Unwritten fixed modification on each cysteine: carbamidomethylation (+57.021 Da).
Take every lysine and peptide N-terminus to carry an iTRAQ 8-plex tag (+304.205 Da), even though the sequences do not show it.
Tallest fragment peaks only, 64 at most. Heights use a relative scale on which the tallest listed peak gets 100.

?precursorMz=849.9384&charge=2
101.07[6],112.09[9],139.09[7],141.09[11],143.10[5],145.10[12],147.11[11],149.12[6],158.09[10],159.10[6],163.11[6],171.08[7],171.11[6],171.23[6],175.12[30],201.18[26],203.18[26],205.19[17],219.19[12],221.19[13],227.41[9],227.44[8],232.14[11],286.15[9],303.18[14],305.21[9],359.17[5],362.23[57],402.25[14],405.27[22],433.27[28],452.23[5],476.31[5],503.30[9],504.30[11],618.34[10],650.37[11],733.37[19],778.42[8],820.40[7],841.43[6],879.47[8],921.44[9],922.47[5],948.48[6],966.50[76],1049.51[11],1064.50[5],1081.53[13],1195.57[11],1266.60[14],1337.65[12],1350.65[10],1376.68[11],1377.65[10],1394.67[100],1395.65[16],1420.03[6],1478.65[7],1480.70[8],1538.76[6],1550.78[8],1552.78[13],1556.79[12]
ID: GAANDSTQFTVAGR (prob. 0.99)
Chemical formula: C64[13C]7H115N22[15N]O25; Theoretical neutral mass: 1697.8640 Da; Bonds covered: 13 of 13; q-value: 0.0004; Measured neutral mass: 1697.862 Da
Fragment assignments: 101.07 immonium Q, 112.09 immonium R-NH3, 158.09 y1-NH3, 171.11 int VA, 175.12 y1, 232.14 y2, 286.15 y3-NH3, 303.18 y3, 305.21 tag ion, 362.23 b1, 402.25 y4, 405.27 a2, 433.27 b2, 476.31 a3, 503.30 y5, 504.30 b3, 618.34 b4, 650.37 y6, 733.37 b5, 778.42 y7, 820.40 b6, 841.43 precursor-NH3^2, 879.47 y8, 921.44 b7, 948.48 y9-H2O, 966.50 y9, 1049.51 b8, 1064.50 y10-NH3, 1081.53 y10, 1195.57 y11, 1266.60 y12, 1337.65 y13

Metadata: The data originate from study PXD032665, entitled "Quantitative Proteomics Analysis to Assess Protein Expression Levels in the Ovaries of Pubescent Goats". The analysed material came from Capra hircus. Experimental condition: strain: Anhui white goat; material: ovary; itraq mix: prepubertal and pubertal ovaries. Peptides were produced with trypsin as the protease. Instrument of acquisition: Q Exactive HF.